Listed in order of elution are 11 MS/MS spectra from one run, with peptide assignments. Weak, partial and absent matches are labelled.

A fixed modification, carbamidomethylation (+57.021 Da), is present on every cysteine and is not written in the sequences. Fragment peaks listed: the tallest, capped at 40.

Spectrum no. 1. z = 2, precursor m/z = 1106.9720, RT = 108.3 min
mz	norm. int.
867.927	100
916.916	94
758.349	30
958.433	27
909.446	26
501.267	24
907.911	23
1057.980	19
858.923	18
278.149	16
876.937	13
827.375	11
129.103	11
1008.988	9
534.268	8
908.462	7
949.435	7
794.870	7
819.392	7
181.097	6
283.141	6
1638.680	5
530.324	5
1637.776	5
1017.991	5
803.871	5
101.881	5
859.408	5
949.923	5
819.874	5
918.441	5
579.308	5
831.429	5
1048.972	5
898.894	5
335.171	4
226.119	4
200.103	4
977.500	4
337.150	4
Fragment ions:
m/z 129.103: y1-H2O
m/z 200.103: b2
m/z 226.119: int. PQ
m/z 283.141: b3-H3PO4
m/z 501.267: y4
m/z 534.268: b6-H3PO4
m/z 758.349: y6
m/z 827.375: y7-H3PO4
m/z 831.429: b9-H3PO4
m/z 867.927: y17-H3PO4 2+
m/z 907.911: y17-H2O 2+
m/z 916.916: y17 2+
m/z 958.433: y18-H3PO4 2+
m/z 1057.980: p-H3PO4 2+
ID: AQT(ph)PPGPSLSGSKS(ph)PCPQEK
Estimated confidence: highly likely, 85%

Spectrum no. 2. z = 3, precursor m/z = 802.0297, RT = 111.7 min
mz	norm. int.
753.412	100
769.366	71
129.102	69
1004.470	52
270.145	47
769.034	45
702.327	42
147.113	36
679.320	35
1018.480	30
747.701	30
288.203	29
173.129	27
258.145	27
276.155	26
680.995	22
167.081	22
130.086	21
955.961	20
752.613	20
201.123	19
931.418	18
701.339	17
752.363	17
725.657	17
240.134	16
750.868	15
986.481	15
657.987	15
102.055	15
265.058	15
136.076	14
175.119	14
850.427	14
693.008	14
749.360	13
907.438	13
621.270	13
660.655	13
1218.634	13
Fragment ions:
m/z 102.055: immonium E
m/z 129.102: y1-H2O
m/z 130.086: y1-NH3
m/z 147.113: y1
m/z 701.339: y12 2+
m/z 725.657: y19 3+
m/z 750.868: y13 2+
m/z 769.366: p-H3PO4 3+
m/z 850.427: y15 2+
m/z 907.438: y16 2+
m/z 955.961: y17 2+
ID: ASAPS(ph)PNAQVACDHCLKEAAVK
Estimated confidence: more likely than not, 65%
Next best: AS(ph)APSPNAQVACDHCLKEAAVK (less likely, 25%)
Too few site-determining ions to place the modification firmly.

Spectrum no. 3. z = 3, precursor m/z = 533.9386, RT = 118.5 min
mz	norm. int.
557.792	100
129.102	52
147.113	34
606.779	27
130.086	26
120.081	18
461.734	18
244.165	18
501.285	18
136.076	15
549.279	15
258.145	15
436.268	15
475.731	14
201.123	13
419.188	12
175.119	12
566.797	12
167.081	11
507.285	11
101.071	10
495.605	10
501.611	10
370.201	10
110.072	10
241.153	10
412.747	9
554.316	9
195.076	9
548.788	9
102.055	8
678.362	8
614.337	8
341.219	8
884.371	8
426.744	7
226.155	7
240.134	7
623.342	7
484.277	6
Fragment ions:
m/z 101.071: immonium Q
m/z 120.081: immonium F
m/z 129.102: y1-H2O
m/z 130.086: y1-NH3
m/z 147.113: y1
m/z 241.153: b4-H3PO4 2+
m/z 258.145: y2-NH3
m/z 370.201: b7-H3PO4 2+
m/z 419.188: b7 2+
m/z 426.744: b8-H3PO4 2+
m/z 475.731: b8 2+
m/z 501.285: p-H3PO4 3+
m/z 557.792: b10-H3PO4 2+
m/z 606.779: b10 2+
m/z 614.337: b11-H3PO4 2+
m/z 678.362: b12-H3PO4 2+
ID: RRVS(ph)SNGIFDLQK
Estimated confidence: highly likely, 85%
Next best: RRVSS(ph)NGIFDLQK (less likely, 10%)
Too few site-determining ions to place the modification firmly.

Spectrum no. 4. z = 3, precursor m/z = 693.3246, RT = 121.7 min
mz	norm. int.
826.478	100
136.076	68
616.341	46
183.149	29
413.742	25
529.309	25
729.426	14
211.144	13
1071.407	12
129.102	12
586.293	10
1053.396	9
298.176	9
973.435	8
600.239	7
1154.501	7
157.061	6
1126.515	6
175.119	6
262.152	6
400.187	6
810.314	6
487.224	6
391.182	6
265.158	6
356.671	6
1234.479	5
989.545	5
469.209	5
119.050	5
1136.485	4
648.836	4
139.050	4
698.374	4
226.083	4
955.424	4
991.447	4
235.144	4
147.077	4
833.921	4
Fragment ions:
m/z 136.076: immonium Y
m/z 175.119: y1
m/z 183.149: int. PI-CO
m/z 211.144: int. PI
m/z 262.152: y2
m/z 265.158: y5 2+
m/z 298.176: int. PIS
m/z 413.742: y8 2+
m/z 487.224: b5-H3PO4
m/z 529.309: y5
m/z 586.293: b6-H3PO4
m/z 616.341: y6
m/z 729.426: y7
m/z 810.314: b8-H2O
m/z 826.478: y8
m/z 989.545: y9
m/z 991.447: b11-H3PO4
m/z 1071.407: b11-H2O
m/z 1154.501: b12-H3PO4
m/z 1234.479: b12-H2O
ID: SRSS(ph)SVGSSSSYPISPAVSR
Estimated confidence: less likely, 25%
Next best: SRS(ph)SSVGSSSSYPISPAVSR (less likely, 25%); S(ph)RSSSVGSSSSYPISPAVSR (less likely, 20%); SRSSS(ph)VGSSSSYPISPAVSR (less likely, 20%)
Too few site-determining ions to place the modification firmly.

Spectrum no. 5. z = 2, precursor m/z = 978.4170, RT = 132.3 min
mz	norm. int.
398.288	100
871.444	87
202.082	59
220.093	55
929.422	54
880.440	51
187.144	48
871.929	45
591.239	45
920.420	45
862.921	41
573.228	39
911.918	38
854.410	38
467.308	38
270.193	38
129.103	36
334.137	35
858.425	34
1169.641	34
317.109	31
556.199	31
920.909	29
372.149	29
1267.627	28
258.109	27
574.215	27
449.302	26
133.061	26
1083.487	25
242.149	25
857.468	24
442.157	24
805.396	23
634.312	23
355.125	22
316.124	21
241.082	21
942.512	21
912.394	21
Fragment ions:
m/z 133.061: y1
m/z 202.082: y2-H2O
m/z 220.093: y2
m/z 242.149: int. IQ
m/z 258.109: int. QE
m/z 270.193: b2
m/z 316.124: y3-H2O
m/z 317.109: y3-NH3
m/z 334.137: y3
m/z 398.288: b3
m/z 467.308: b4-H3PO4
m/z 573.228: y5-H2O
m/z 574.215: y5-NH3
m/z 591.239: y5
m/z 634.312: b5-H2O
m/z 912.394: b15 2+
m/z 929.422: p-H3PO4 2+
m/z 1267.627: b11-H3PO4
ID: RLKS(ph)STS(ph)FANIQENSN
Estimated confidence: less likely, 35%
Next best: RLKS(ph)S(ph)TSFANIQENSN (less likely, 15%); RLKS(ph)ST(ph)SFANIQENSN (less likely, 15%); RLKSS(ph)TS(ph)FANIQENSN (less likely, 10%)
Too few site-determining ions to place the modification firmly.

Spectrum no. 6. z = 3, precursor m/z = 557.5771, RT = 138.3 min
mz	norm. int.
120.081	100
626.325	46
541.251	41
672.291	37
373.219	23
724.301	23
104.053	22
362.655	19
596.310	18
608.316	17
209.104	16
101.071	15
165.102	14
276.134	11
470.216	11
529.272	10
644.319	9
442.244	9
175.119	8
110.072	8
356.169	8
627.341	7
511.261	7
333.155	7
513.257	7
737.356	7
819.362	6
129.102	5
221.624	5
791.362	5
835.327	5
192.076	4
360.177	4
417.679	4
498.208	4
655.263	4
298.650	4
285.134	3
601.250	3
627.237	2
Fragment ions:
m/z 101.071: immonium Q
m/z 104.053: immonium M
m/z 110.072: immonium H
m/z 120.081: immonium F
m/z 175.119: y1
m/z 209.104: b2
m/z 221.624: y4-H3PO4 2+
m/z 276.134: int. FQ
m/z 285.134: int. HF
m/z 333.155: int. FNA
m/z 356.169: b3
m/z 362.655: y6 2+
m/z 373.219: y3
m/z 417.679: y7-H2O 2+
m/z 442.244: y4-H3PO4
m/z 470.216: b4
m/z 513.257: a5
m/z 529.272: y5-H3PO4
m/z 541.251: b5
m/z 601.250: y10 2+
m/z 626.325: y6-H3PO4
m/z 655.263: b6-NH3
m/z 672.291: b6
m/z 724.301: y6
m/z 791.362: a7
m/z 819.362: b7
m/z 835.327: y7-NH3
ID: AHFNAMFQPSS(ph)PTR
Estimated confidence: highly likely, 95%

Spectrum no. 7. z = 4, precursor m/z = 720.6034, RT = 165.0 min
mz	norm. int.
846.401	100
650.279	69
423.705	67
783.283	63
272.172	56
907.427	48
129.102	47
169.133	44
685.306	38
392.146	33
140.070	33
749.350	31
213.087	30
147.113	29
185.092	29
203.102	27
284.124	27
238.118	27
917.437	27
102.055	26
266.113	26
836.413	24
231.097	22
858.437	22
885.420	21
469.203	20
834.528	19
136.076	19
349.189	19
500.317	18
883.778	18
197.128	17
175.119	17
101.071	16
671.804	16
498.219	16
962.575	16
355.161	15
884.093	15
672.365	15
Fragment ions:
m/z 101.071: immonium Q
m/z 102.055: a1
m/z 129.102: y1-H2O
m/z 147.113: y1
m/z 169.133: int. PV-CO
m/z 197.128: int. PV
m/z 203.102: a2
m/z 213.087: b2-H2O
m/z 231.097: b2
m/z 284.124: b3-H2O
m/z 349.189: y3
m/z 355.161: b4-H2O
m/z 423.705: y8 2+
m/z 469.203: b6-H2O
m/z 498.219: int. PVGED
m/z 650.279: y6
m/z 749.350: y7
m/z 836.413: y23 3+
m/z 846.401: y8
m/z 883.778: y25 3+
m/z 917.437: y9
ID: ETAAGGLTLKEERS(ph)PQTLAPVGEDAMK
Estimated confidence: more likely than not, 65%
Next best: ETAAGGLTLKEERSPQT(ph)LAPVGEDAMK (less likely, 10%); ETAAGGLT(ph)LKEERSPQTLAPVGEDAMK (less likely, 10%)
Too few site-determining ions to place the modification firmly.

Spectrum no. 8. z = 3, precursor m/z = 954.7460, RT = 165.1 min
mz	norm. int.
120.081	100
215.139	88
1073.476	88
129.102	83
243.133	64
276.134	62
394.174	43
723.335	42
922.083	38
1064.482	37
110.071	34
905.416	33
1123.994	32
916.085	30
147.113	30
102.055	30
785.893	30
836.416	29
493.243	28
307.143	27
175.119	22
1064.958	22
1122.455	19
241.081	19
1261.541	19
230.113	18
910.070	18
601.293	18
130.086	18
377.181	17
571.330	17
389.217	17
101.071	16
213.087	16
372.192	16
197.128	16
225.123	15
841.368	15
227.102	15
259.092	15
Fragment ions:
m/z 101.071: immonium Q
m/z 102.055: a1
m/z 110.071: immonium H
m/z 120.081: immonium F
m/z 129.102: y1-H2O
m/z 130.086: y1-NH3
m/z 147.113: y1
m/z 215.139: a2
m/z 225.123: b2-H2O
m/z 230.113: int. QT
m/z 241.081: int. EE-H2O
m/z 243.133: b2
m/z 259.092: int. EE
m/z 276.134: int. FQ
m/z 307.143: y2
m/z 372.192: b3-H2O
m/z 377.181: int. FQT
m/z 389.217: int. LFQ
m/z 394.174: y3
m/z 493.243: y4
m/z 601.293: b5-H2O
m/z 723.335: y6
m/z 836.416: y7
m/z 922.083: p-H3PO4 3+
m/z 1073.476: y19-H3PO4 2+
m/z 1122.455: y19 2+
m/z 1123.994: y20-H3PO4 2+
ID: ELFQTPGHTEES(ph)MTDDKITEVSCK
Estimated confidence: about even, 45%
Next best: ELFQTPGHTEESMT(ph)DDKITEVSCK (less likely, 30%); ELFQTPGHT(ph)EESMTDDKITEVSCK (less likely, 15%)
Too few site-determining ions to place the modification firmly.

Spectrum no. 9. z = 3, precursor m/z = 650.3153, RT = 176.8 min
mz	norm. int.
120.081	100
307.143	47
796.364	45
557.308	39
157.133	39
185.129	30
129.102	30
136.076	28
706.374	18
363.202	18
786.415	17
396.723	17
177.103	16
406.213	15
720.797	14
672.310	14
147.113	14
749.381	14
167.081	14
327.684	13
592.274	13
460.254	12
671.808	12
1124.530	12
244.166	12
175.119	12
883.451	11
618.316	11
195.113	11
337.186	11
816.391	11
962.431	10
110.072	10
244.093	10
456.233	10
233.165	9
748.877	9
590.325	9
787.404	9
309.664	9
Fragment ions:
m/z 120.081: immonium F
m/z 129.102: y1-H2O
m/z 147.113: y1
m/z 157.133: a2
m/z 185.129: b2
m/z 244.093: int. GGE
m/z 244.166: a3
m/z 307.143: y2
m/z 406.213: y3
m/z 592.274: y5
m/z 618.316: y12-NH3 2+
m/z 748.877: y14 2+
m/z 749.381: y14 2+ 13C
m/z 796.364: y7
m/z 1124.530: y11
ID: LAST(ph)PFKGGTLFGGEVCK
Estimated confidence: about even, 60%
Next best: LAS(ph)TPFKGGTLFGGEVCK (less likely, 25%)
Too few site-determining ions to place the modification firmly.

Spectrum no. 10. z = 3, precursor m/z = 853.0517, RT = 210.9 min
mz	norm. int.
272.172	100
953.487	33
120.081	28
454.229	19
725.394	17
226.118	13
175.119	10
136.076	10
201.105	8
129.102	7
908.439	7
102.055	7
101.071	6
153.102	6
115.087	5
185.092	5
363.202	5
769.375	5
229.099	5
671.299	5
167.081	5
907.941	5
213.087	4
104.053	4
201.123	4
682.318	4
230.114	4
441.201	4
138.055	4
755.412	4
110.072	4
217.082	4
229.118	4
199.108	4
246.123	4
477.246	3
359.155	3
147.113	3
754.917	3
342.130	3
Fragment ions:
m/z 101.071: a1
m/z 102.055: immonium E
m/z 104.053: immonium M
m/z 120.081: immonium F
m/z 175.119: y1
m/z 201.105: int. PM-CO
m/z 201.123: int. TV
m/z 213.087: b2-NH3
m/z 217.082: int. SE
m/z 226.118: int. PQ
m/z 229.099: int. PM
m/z 229.118: int. EV
m/z 230.114: b2
m/z 272.172: y2
m/z 342.130: b3-NH3
m/z 359.155: b3
m/z 363.202: y6 2+
m/z 441.201: b4-NH3
m/z 454.229: int. PQLD
m/z 477.246: y8 2+
m/z 682.318: int. PMPQLD
m/z 725.394: y6
m/z 769.375: b7-H2O
m/z 953.487: y8
ID: QTEVETVMSEVS(ph)GFPMPQLDPR
Estimated confidence: about even, 60%
Next best: QTEVETVMS(ph)EVSGFPMPQLDPR (less likely, 20%); QTEVET(ph)VMSEVSGFPMPQLDPR (less likely, 10%)
Too few site-determining ions to place the modification firmly.

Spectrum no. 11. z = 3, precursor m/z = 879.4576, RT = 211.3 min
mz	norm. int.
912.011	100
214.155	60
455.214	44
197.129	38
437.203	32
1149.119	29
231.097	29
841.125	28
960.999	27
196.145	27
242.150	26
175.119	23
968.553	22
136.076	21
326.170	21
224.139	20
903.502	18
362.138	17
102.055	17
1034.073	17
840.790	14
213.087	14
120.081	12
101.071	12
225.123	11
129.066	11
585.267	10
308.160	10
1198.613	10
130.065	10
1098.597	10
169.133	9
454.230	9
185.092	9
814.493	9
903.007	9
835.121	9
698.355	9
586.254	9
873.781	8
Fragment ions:
m/z 101.071: a1
m/z 102.055: immonium E
m/z 129.066: int. GA
m/z 175.119: y1
m/z 185.092: int. PS
m/z 213.087: int. TE-H2O
m/z 214.155: a2
m/z 224.139: b2-H2O
m/z 225.123: b2-NH3
m/z 231.097: int. TE
m/z 242.150: b2
m/z 326.170: b3-NH3
m/z 362.138: int. TEM
m/z 454.230: b4-H2O
m/z 455.214: b4-NH3
m/z 585.267: b5-H2O
m/z 586.254: b5-NH3
m/z 698.355: b6-H2O
m/z 814.493: y7-H3PO4
m/z 873.781: p-NH3 3+
m/z 912.011: y17-H3PO4 2+
m/z 960.999: y17 2+
m/z 968.553: y18-H3PO4 2+
m/z 1034.073: y19-H3PO4 2+
m/z 1098.597: y20-H3PO4 2+
m/z 1149.119: y21-H3PO4 2+
ID: QLTEMLPSILNQLGADSLTS(ph)LRR
Estimated confidence: less likely, 35%
Next best: QLTEMLPSILNQLGADS(ph)LTSLRR (less likely, 30%); QLTEMLPSILNQLGADSLT(ph)SLRR (less likely, 15%); QLTEMLPS(ph)ILNQLGADSLTSLRR (less likely, 5%)
Too few site-determining ions to place the modification firmly.

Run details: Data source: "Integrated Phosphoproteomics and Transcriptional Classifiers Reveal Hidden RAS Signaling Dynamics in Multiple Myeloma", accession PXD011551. The sample under study is from Homo sapiens. Experimental condition: health: multiple myeloma; strain: MM.1S; extract: phosphopeptide enrichment (Fe3+-IMAC). The proteins underwent trypsin digestion. Which instrument and fragmentation? Q Exactive Plus and HCD.